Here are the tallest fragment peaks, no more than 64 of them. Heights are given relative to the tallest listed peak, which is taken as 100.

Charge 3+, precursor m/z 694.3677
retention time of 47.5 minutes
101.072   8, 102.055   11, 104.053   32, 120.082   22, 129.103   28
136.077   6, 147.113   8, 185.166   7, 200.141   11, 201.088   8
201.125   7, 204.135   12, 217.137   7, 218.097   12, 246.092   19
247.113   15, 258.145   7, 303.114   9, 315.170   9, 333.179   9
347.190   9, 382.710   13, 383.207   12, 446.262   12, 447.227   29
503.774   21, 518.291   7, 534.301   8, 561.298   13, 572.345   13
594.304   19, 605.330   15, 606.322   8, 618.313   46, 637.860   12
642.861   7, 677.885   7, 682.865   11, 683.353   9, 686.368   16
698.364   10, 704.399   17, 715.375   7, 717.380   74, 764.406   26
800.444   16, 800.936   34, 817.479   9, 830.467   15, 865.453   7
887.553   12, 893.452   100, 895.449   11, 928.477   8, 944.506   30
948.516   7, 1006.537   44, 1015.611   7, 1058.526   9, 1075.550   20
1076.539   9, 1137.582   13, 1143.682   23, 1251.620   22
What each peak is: y1 at 147.113 | y2 at 204.135 | y3 at 333.179 | y4 at 446.262 | y5 at 561.298 | y6 at 618.313 | y7 at 717.380 | y8 at 830.467 | y9 at 944.506 | y10 at 1075.550 | b3 at 383.207 | b5 at 594.304 | b6++ at 347.190 | b7 at 764.406 | b7++ at 382.710 | b8 at 893.452 | b8++ at 447.227 | b9 at 1006.537 | b9++ at 503.774 | b10 at 1137.582 | b11 at 1251.620 | b12++ at 682.865 | y1-H2O at 129.103 | y3-H2O at 315.170 | y10-NH3 at 1058.526 | a8 at 865.453 | internal AE at 201.088 | internal MN-CO at 218.097 | internal MN at 246.092 | imm E at 102.055 | imm M at 104.053
Ranking:
- RPEPNVAEIMNIVGDIEGK | 0.99
Modified residues: none
Formula: C89H149N25O30S
Mass error: +9.1 ppm
Explained intensity: 65%
Backbone bonds with an ion: 15 of 18
Observed mass: 2080.081 Da
Order not fixed by the main ion series: R1-E3, P4-N5

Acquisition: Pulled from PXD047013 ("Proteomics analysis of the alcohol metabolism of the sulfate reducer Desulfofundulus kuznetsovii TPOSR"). This one is from Desulfofundulus sp. TPOSR. Sample details: strain: TPOSR (DSM 110707); genome: GCF_011393055.1; material: cells; treatment: lactate (20 mM) as electron donor; time: mid-exponential phase. Digest: trypsin. The mass spectrometer used was Orbitrap Exploris 480, with HCD as the fragmentation method.